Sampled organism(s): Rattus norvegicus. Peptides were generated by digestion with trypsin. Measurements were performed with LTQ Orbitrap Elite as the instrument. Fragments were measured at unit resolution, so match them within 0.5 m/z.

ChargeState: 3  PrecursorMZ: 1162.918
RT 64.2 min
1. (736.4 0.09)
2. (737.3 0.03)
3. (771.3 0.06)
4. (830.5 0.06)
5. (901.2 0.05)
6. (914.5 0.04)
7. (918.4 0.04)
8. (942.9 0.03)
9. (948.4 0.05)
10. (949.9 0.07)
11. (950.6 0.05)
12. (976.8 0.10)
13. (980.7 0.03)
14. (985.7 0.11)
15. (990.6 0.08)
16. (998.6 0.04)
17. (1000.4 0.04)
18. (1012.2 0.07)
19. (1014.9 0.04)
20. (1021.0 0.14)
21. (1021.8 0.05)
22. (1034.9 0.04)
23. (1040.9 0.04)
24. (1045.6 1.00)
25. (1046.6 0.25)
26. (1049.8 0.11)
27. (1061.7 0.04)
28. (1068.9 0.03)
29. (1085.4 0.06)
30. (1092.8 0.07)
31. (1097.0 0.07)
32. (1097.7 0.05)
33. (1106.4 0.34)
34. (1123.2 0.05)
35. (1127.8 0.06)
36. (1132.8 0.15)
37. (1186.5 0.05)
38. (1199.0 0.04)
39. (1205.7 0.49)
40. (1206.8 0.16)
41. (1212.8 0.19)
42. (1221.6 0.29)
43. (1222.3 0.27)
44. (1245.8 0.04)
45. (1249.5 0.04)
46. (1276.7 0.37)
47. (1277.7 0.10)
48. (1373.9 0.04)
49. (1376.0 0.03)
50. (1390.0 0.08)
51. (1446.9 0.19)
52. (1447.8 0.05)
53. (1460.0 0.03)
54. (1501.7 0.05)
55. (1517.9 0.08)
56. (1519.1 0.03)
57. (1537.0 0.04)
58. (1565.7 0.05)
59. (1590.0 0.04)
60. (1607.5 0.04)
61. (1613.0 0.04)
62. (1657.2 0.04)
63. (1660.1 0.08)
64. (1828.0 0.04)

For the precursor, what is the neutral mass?
3485.732 Da, from (m/z − 1.00728) × 3.

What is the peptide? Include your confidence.
GASAAGPGPAPRPPPC[Carbamidomethyl]AFPAAAAGLAC[Carbamidomethyl]PPDYSLVVR
Confidence in the match: confident
Other possibilities: nothing close

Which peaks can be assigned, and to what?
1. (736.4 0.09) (y6)
2. (737.3 0.03) (n/a)
3. (771.3 0.06) (n/a)
4. (830.5 0.06) (n/a)
5. (901.2 0.05) (n/a)
6. (914.5 0.04) (n/a)
7. (918.4 0.04) (n/a)
8. (942.9 0.03) (n/a)
9. (948.4 0.05) (n/a)
10. (949.9 0.07) (n/a)
11. (950.6 0.05) (n/a)
12. (976.8 0.10) (b22-H2O++)
13. (980.7 0.03) (n/a)
14. (985.7 0.11) (b22++)
15. (990.6 0.08) (b12)
16. (998.6 0.04) (n/a)
17. (1000.4 0.04) (n/a)
18. (1012.2 0.07) (n/a)
19. (1014.9 0.04) (n/a)
20. (1021.0 0.14) (b23++)
21. (1021.8 0.05) (n/a)
22. (1034.9 0.04) (n/a)
23. (1040.9 0.04) (n/a)
24. (1045.6 1.00) (y9)
25. (1046.6 0.25) (y9 13C)
26. (1049.8 0.11) (b24++)
27. (1061.7 0.04) (n/a)
28. (1068.9 0.03) (n/a)
29. (1085.4 0.06) (n/a)
30. (1092.8 0.07) (n/a)
31. (1097.0 0.07) (n/a)
32. (1097.7 0.05) (n/a)
33. (1106.4 0.34) (b25++)
34. (1123.2 0.05) (n/a)
35. (1127.8 0.06) (n/a)
36. (1132.8 0.15) (b26-H2O++)
37. (1186.5 0.05) (n/a)
38. (1199.0 0.04) (n/a)
39. (1205.7 0.49) (y10)
40. (1206.8 0.16) (y10 13C)
41. (1212.8 0.19) (b27-H2O++)
42. (1221.6 0.29) (b27++)
43. (1222.3 0.27) (n/a)
44. (1245.8 0.04) (n/a)
45. (1249.5 0.04) (y24++)
46. (1276.7 0.37) (y11)
47. (1277.7 0.10) (y11 13C)
48. (1373.9 0.04) (n/a)
49. (1376.0 0.03) (n/a)
50. (1390.0 0.08) (y12)
51. (1446.9 0.19) (y13)
52. (1447.8 0.05) (y13 13C)
53. (1460.0 0.03) (y28++)
54. (1501.7 0.05) (n/a)
55. (1517.9 0.08) (y14)
56. (1519.1 0.03) (y14 13C)
57. (1537.0 0.04) (y30++)
58. (1565.7 0.05) (y31++)
59. (1590.0 0.04) (n/a)
60. (1607.5 0.04) (b34++)
61. (1613.0 0.04) (n/a)
62. (1657.2 0.04) (b35++)
63. (1660.1 0.08) (n/a)
64. (1828.0 0.04) (n/a)